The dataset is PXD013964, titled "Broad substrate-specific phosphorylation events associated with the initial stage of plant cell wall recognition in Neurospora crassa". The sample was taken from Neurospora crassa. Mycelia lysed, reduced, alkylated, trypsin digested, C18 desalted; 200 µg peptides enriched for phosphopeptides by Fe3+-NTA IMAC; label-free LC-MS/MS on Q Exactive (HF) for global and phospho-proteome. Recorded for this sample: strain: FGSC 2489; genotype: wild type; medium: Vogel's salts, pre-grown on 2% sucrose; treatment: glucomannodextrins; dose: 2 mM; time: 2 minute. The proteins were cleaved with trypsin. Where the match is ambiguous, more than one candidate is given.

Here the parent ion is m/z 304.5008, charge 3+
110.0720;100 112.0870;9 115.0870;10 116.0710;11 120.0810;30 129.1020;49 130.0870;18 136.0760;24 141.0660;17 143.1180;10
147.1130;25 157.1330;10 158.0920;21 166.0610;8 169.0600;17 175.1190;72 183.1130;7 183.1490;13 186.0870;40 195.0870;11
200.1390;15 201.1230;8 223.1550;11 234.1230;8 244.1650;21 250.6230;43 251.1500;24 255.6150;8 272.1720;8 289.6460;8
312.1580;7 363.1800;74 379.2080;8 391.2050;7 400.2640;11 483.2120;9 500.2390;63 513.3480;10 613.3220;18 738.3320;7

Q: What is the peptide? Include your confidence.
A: IANLHGMR
Probability correct: 0.99

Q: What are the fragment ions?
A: immonium H (110.07); y3 (363.18); y1 (175.12); y4 (500.24); y4++ (250.62); internal AN (186.09); internal LH (251.15); y1-NH3 (158.09); y5 (613.32); internal HG (195.09); internal LH-CO (223.16); a2 (157.13); immonium R-NH3 (112.09); y4-NH3 (483.21)

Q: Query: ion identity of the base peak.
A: The peak at m/z 110.0720 belongs to immonium H, i.e. the immonium ion of histidine.